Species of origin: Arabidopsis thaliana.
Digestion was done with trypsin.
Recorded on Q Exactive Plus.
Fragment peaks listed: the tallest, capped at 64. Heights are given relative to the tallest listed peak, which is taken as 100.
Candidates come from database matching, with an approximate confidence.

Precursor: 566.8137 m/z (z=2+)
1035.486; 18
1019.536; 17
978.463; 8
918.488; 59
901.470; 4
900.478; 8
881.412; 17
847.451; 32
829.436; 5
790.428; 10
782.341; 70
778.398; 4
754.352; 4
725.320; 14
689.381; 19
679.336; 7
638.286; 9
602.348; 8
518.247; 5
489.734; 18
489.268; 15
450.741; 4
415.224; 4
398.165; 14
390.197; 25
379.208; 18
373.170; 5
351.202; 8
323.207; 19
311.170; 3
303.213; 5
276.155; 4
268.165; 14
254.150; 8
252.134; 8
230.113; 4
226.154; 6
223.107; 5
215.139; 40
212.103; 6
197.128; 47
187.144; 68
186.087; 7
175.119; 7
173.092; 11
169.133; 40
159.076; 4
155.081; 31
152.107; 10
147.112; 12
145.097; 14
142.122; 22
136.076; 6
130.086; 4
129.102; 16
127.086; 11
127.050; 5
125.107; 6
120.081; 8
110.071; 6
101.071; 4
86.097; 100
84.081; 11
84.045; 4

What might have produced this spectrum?
LTAGTSLVNEK
Confidence: near certain

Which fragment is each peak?
86.097 [L/I immonium], 187.144 [a2], 918.488 [y9], 197.128 [b2-18], 215.139 [b2], 847.451 [y8], 155.081 [TA-18 internal], 390.197 [y3], 689.381 [y6], 1019.536 [y10], 129.102 [y1-18], 489.268 [y4], 268.165 [b3-18], 145.097 [TA-28 internal], 147.112 [y1], 173.092 [TA internal], 84.081 [K-17 immonium], 790.428 [y7], 900.478 [y9-18], 602.348 [y5], 212.103 [TAG-18 internal], 829.436 [y8-18], 373.170 [y3-17], 230.113 [TAG internal], 84.045 [E-18 immonium], 159.076 [GT internal], 130.086 [y1-17], 450.741 [y9-18(2+)], 415.224 [y8-18(2+)], 276.155 [y2]

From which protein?
Binding partner of ACD11 1 (BPA1, Q9LFD5), residues 152 to 162; the same sequence is also encoded elsewhere (other genes: 2).

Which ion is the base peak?
The peak at m/z 86.097 is L/I immonium: the immonium ion of leucine or isoleucine.

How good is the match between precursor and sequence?
Error in ppm: -0.6 (calculated m/z 566.8141).

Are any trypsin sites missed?
There are none.